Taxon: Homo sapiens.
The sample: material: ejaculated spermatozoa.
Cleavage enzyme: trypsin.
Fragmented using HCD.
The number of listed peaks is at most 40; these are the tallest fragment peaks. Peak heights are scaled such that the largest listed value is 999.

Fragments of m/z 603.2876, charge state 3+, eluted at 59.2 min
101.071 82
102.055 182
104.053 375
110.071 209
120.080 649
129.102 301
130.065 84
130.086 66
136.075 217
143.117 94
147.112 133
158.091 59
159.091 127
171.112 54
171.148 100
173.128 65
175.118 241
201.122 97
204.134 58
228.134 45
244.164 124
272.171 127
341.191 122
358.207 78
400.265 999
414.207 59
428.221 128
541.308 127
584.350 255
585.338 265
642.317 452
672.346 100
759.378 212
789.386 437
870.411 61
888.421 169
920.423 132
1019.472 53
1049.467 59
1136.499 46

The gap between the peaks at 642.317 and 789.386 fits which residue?
The residue matching the gap of 147.069 is phenylalanine (F), residue mass 147.068.

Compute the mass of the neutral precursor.
1806.841 Da, which is the difference m/z − 1.00728 multiplied by 3.

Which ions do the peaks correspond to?
101.07 [imm Q], 102.06 [imm E], 104.05 [imm M], 110.07 [imm H], 120.08 [imm F], 129.10 [y1-H2O], 130.09 [y1-NH3], 147.11 [y1], 173.13 [int. LS-CO], 201.12 [int. LS], 204.13 [y2], 341.19 [y3], 414.21 [b3], 428.22 [y4], 541.31 [y5], 642.32 [b5], 672.35 [y6], 759.38 [y7], 789.39 [b6], 870.41 [y8-H2O], 888.42 [y8], 920.42 [b7], 1049.47 [b8], 1136.50 [b9]

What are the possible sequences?
REQLDFMESMLSHGK [almost certain, 99%]

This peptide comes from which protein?
Deleted in lung and esophageal cancer protein 1 (DLEC1, Q9Y238), residues 1168 to 1182.

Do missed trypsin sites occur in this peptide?
1; cleavage was missed after R1.